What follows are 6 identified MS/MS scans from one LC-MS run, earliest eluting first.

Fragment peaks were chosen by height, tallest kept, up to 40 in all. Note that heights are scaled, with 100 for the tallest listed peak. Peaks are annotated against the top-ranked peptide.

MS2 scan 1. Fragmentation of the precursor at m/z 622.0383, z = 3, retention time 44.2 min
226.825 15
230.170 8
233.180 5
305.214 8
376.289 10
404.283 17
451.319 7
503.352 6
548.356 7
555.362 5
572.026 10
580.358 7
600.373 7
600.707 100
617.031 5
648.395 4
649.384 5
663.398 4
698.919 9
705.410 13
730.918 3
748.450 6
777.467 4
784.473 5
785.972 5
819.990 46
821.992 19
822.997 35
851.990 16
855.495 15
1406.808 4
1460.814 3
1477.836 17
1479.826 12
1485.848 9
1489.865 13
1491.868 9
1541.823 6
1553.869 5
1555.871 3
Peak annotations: 451.319 (y1); 580.358 (y2); 1460.814 (y7); 730.918 (y7^2+); 404.283 (b1); 503.352 (b2); 705.410 (b4); 663.398 (y3-CH4SO); 698.919 (y7-CH4SO^2+); 376.289 (a1); 600.707 (prec-CH4SO^3+); 305.214 (whole tag)
Proposed peptide: [+304.2071]-VVSDK[+304.2071]M[+15.9949]EK[+304.2071]
Match probability: 0.90
Calculated mass: 1863.0957 Da; Bond coverage: 5 of 7; Measured neutral mass: 1863.093 Da

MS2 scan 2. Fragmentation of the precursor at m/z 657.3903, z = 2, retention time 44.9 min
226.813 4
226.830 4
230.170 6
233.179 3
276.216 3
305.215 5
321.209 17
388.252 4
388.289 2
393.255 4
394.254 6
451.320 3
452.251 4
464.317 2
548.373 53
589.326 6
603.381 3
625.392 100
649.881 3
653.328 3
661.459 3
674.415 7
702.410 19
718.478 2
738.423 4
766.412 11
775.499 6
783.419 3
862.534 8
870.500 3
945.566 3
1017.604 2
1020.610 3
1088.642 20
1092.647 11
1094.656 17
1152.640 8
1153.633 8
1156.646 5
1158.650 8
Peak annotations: 451.320 (y1); 548.373 (y2); 661.459 (y3); 718.478 (y4); 775.499 (y5); 388.252 (y5^2+); 862.534 (y6); 452.251 (b1); 653.328 (b4); 766.412 (b5); 589.326 (b4-CH4SO); 702.410 (b5-CH4SO); 625.392 (prec-CH4SO^2+); 305.215 (whole tag)
Proposed peptide: [+304.2071]-M[+15.9949]SGGLPK[+304.2071]
Match probability: 0.99
Calculated mass: 1312.7670 Da; Bond coverage: 6 of 6; Measured neutral mass: 1312.766 Da

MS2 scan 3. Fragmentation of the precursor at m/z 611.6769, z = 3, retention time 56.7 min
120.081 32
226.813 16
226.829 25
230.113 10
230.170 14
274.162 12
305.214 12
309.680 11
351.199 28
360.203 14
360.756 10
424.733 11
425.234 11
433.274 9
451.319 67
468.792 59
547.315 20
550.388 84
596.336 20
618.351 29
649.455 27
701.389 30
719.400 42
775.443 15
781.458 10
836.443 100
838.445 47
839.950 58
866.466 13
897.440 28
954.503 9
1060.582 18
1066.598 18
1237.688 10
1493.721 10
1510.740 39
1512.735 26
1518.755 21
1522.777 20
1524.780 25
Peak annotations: 360.756 (y3^2+); 468.792 (y5^2+); 1237.688 (y7); 433.274 (b2); 596.336 (b3); 897.440 (b5); 305.214 (whole tag)
Proposed peptide: [+304.2071]-GAYWDSEIK[+304.2071]R
Match probability: 0.90
Calculated mass: 1832.0078 Da; Bond coverage: 4 of 9; Measured neutral mass: 1832.009 Da
Probably co-isolated: [+304.2071]-NQATFSTQVVK[+304.2071], charge 3, m/z 611.02; its peaks: 451.319 (y1); 547.315 (b2); 550.388 (y2); 618.351 (b3); 649.455 (y3); 719.400 (b4); 866.466 (b5)

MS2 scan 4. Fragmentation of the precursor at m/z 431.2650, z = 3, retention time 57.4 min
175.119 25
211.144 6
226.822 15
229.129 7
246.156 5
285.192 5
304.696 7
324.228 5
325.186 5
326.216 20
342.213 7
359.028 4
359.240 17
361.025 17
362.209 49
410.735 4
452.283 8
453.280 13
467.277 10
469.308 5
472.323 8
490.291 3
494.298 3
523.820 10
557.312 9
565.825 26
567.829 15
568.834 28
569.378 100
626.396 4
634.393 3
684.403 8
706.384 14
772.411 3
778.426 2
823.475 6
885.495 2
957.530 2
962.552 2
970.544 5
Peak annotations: 175.119 (y1); 246.156 (y2); 359.240 (y3); 472.323 (y4); 569.378 (y5); 285.192 (y5^2+); 684.403 (y6); 452.283 (b1); 304.696 (b2^2+); 362.209 (b3^2+); 410.735 (b4^2+); 467.277 (b5^2+); 523.820 (b6^2+); 229.129 (y2-NH3); 342.213 (y3-NH3); 823.475 (y7-NH3); 706.384 (b3-NH3); 211.144 (internal PI); 324.228 (internal PIL)
Proposed peptide: [+304.2071]-FRDPILAR
Match probability: 0.99
Calculated mass: 1290.7733 Da; Bond coverage: 7 of 7; Measured neutral mass: 1290.773 Da

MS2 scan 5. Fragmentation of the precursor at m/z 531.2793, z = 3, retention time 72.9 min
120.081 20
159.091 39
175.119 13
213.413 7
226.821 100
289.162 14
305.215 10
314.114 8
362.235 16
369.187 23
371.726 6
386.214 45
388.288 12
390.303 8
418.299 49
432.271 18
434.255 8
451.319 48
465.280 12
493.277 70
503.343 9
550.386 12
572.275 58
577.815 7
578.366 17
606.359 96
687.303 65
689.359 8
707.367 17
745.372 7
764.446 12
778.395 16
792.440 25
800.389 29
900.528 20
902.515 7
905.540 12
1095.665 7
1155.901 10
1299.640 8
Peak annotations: 175.119 (y1); 289.162 (y2); 386.214 (y3); 572.275 (y5); 687.303 (y6); 800.389 (y7); 362.235 (b1); 493.277 (b2); 606.359 (b3); 792.440 (b4); 369.187 (y3-NH3); 465.280 (a2); 578.366 (a3); 764.446 (a4); 159.091 (imm. W); 305.215 (whole tag)
Proposed peptide: [+304.2071]-GMLWIDGEPNR
Match probability: 0.99
Calculated mass: 1590.8149 Da; Bond coverage: 9 of 10; Measured neutral mass: 1590.816 Da

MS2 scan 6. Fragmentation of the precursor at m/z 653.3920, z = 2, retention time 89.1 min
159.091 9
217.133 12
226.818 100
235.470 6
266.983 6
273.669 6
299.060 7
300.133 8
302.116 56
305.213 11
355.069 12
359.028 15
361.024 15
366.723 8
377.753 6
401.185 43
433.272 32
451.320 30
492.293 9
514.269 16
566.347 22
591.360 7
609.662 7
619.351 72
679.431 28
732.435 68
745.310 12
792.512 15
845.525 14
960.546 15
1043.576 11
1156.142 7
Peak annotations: 451.320 (y1); 566.347 (y2); 679.431 (y3); 792.512 (y4); 302.116 (b2); 401.185 (b3); 514.269 (b4); 305.213 (whole tag)
Proposed peptide: [+42.0106]-MQVILLDK[+304.2071]
Match probability: 0.99
Calculated mass: 1304.7698 Da; Bond coverage: 6 of 7; Measured neutral mass: 1304.769 Da

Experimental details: Protease: trypsin. The spectra were recorded on Orbitrap Fusion Lumos.